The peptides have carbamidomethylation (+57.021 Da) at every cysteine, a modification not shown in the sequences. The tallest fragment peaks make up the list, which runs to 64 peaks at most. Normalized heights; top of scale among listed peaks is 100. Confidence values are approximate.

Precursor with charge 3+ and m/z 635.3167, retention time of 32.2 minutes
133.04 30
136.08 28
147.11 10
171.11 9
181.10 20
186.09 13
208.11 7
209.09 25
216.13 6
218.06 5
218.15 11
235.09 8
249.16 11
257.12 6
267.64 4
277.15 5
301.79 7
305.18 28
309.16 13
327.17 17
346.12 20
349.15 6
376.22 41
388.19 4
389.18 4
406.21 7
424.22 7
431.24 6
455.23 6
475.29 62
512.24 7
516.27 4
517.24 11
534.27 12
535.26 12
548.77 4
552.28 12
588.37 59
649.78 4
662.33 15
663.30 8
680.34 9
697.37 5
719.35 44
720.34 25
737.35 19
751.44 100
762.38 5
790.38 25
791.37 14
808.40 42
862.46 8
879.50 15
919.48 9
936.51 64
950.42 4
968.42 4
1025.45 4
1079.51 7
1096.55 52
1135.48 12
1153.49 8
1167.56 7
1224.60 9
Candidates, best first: {"QPPTQQGACGQYIVASAK": 0.99}
Modified residues: only the fixed ones
Elemental formula: C81H130N24O27S
Calculated monoisotopic mass: 1902.9258 Da
Error: +1.3 ppm
Share of listed intensity explained: 88%
Source protein: Enoyl reductase (ER) domain-containing protein (SMACR_05628, A0A8S8ZIR0)
Location: 107-124
Precursor neutral mass: 1902.928 Da
Residues the ladder does not order: Q1-T4
Ion assignments: y1 147.11 | y2 218.15 | y3 305.18 | y4 376.22 | y5 475.29 | y6 588.37 | y7 751.44 | y8 879.50 | y9 936.51 | y10 1096.55 | y10 2+ 548.77 | y12 1224.60 | b4 424.22 | b5 552.28 | b6 680.34 | b7 737.35 | b8 808.40 | b9 968.42 | b10 1025.45 | b11 1153.49 | y8-NH3 862.46 | y8-H2O 2+ 431.24 | y9-NH3 919.48 | y10-NH3 1079.51 | b2-H2O 208.11 | b2-NH3 209.09 | b4-H2O 406.21 | b5-H2O 534.27 | b5-NH3 535.26 | b6-H2O 662.33 | b6-NH3 663.30 | b7-H2O 719.35 | b7-NH3 720.34 | b8-H2O 790.38 | b8-NH3 791.37 | b9-H2O 950.42 | int(VA) 171.11 | int(QG) 186.09 | int(CG) 218.06 | int(YI-CO) 249.16 | int(QQ) 257.12 | int(YI) 277.15 | int(PTQ-H2O) 309.16 | int(PTQ) 327.17 | int(CGQ) 346.12 | int(GQY) 349.15 | int(PTQQ) 455.23 | int(PTQQG) 512.24 | immonium Y 136.08

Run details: Source species: Sordaria macrospora. Sample conditions: strain: R19027 (wild type); genotype: wild type; genome: PRJNA391581; material: mycelium; time: 7 days; medium: BMM liquid medium; method: trypsin digestion, pH 8. Proteolytic enzyme: trypsin.